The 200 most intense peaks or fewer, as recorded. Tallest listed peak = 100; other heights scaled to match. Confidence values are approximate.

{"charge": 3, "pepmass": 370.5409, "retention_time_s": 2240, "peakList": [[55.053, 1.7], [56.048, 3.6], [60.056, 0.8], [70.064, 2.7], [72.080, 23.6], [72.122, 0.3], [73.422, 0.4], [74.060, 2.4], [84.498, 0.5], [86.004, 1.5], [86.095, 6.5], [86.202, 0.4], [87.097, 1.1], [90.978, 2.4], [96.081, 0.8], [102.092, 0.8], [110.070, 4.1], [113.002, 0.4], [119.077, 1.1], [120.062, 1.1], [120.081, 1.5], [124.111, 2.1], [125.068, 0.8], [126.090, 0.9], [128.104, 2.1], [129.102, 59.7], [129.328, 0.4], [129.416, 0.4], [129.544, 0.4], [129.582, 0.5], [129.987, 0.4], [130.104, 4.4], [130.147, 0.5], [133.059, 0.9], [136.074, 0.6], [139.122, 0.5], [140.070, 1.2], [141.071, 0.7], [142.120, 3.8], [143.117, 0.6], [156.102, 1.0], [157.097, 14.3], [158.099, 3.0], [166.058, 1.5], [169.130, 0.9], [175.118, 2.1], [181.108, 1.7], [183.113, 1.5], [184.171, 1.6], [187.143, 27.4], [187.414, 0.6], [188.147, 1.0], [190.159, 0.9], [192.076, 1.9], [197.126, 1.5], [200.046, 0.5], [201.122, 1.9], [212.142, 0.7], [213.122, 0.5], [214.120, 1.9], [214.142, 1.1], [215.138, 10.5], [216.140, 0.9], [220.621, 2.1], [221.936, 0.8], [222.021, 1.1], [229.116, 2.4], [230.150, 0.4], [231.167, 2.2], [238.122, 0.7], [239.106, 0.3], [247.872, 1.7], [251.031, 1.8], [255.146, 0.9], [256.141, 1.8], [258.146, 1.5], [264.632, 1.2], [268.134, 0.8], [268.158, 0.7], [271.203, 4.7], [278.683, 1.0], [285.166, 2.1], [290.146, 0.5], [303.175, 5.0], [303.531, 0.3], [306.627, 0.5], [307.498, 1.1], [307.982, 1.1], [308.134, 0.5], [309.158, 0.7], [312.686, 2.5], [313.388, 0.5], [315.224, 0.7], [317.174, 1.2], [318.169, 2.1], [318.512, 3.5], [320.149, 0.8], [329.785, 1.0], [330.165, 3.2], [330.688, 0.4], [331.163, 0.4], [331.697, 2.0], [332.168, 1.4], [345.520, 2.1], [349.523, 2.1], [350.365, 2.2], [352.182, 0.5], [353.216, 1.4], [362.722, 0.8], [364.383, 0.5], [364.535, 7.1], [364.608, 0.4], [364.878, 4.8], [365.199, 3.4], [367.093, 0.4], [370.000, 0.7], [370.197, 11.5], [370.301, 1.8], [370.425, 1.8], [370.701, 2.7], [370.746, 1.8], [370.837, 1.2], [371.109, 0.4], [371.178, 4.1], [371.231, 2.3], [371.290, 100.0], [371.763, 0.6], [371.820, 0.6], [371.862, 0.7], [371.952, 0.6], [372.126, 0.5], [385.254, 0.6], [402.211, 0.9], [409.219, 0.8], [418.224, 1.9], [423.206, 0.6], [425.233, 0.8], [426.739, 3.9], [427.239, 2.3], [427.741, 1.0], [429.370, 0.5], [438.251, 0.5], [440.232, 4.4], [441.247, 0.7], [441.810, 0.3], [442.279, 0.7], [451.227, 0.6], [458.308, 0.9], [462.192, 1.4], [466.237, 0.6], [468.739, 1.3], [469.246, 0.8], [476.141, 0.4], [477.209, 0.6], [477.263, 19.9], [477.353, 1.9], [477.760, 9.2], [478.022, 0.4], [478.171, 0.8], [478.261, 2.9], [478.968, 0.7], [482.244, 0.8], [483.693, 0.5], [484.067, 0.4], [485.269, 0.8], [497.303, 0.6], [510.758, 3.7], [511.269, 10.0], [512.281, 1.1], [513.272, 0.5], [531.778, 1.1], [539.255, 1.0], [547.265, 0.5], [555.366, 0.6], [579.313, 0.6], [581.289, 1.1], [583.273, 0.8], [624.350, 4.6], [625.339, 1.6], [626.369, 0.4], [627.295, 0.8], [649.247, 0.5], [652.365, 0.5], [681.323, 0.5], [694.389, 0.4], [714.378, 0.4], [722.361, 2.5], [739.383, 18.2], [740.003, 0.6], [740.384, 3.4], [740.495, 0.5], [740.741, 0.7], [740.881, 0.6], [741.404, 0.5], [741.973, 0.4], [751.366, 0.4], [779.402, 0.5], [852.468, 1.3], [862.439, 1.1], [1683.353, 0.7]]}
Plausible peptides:
1. GVTIDIAHQR (99%)
Elemental formula: C47H80N16O15; Monoisotopic mass: 1108.5989 Da; Intensity explained: 50%; Bonds covered: 8 of 9; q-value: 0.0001; Protein: Elongation factor 1-alpha (tef1A, I3R792); Observed mass: 1108.601 Da
Fragment matches:
- 175.118: y1+
- 303.175: y2+
- 440.232: y3+
- 220.621: y3++
- 511.269: y4+
- 256.141: y4++
- 624.350: y5+
- 312.686: y5++
- 739.383: y6+
- 852.468: y7+
- 426.739: y7++
- 477.263: y8++
- 318.512: y8+++
- 157.097: b2+
- 258.146: b3+
- 285.166: y2-H2O+
- 423.206: y3-NH3+
- 722.361: y6-NH3+
- 418.224: y7-NH3++
- 468.739: y8-NH3++
- 353.216: b4-H2O+
- 652.365: b7-H2O+
- 129.102: a2+
- 230.150: a3+
- 364.535: precursor-H2O+++
- 183.113: internal VT-H2O
- 187.143: internal TI-CO
- 201.122: internal VT
- 215.138: internal TI
- 229.116: internal ID
- 330.165: internal TID
- 72.080: imm. V
- 74.060: imm. T
- 86.095: imm. L/I
- 110.070: imm. H
- 158.099: b2+ isotope
- 188.147: internal TI-CO isotope
- 216.140: internal TI isotope
- 427.239: y7++ isotope
- 427.741: y7++ 2nd isotope
- 477.760: y8++ isotope
- 478.261: y8++ 2nd isotope
- 740.384: y6+ isotope

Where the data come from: The origin of the sample is Haloferax mediterranei ATCC 33500. Experimental condition: strain: R-4 (ATCC 33500); material: membrane fraction (detergent micelles); genotype: wild type; treatment: anaerobic with 50 mM nitrate (denitrifying); time: 6 days anaerobic incubation; medium: 20% salt water with 0.5% yeast extract; extract: Triton X-100 solubilised membrane proteins; method: reversed-phase peptide LC, positive ESI QTOF, Auto MS/MS. Proteins were cut into peptides with trypsin. The spectra were recorded with CID fragmentation.